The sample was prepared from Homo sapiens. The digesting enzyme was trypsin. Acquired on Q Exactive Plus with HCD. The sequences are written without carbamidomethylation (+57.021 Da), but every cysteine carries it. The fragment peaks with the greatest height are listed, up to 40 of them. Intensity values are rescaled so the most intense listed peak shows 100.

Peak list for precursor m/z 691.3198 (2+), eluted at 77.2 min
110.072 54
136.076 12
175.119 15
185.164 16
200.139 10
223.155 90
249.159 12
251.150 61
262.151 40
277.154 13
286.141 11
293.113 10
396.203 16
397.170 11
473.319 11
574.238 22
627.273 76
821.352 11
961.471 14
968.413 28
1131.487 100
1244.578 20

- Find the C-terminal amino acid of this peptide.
  That is arginine (R).

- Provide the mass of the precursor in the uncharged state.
  1380.625 Da. Working: subtract the proton mass 1.00728 from the m/z, then multiply by 2.

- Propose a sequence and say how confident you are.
  HIYFINCGDSR, probability 99%

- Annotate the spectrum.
  1131.49 y9, 223.16 a2, 251.15 b2, 110.07 imm. H, 262.15 y2, 968.41 y8, 1244.58 y10, 396.20 b3-H2O, 175.12 y1, 277.15 internal IY, 136.08 imm. Y, 249.16 internal IY-CO, 821.35 y7

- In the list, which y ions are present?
  y1, y2, y7, y8, y9 and y10.

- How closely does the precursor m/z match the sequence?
  The theoretical m/z is 691.3195, which gives an error of +0.4 ppm.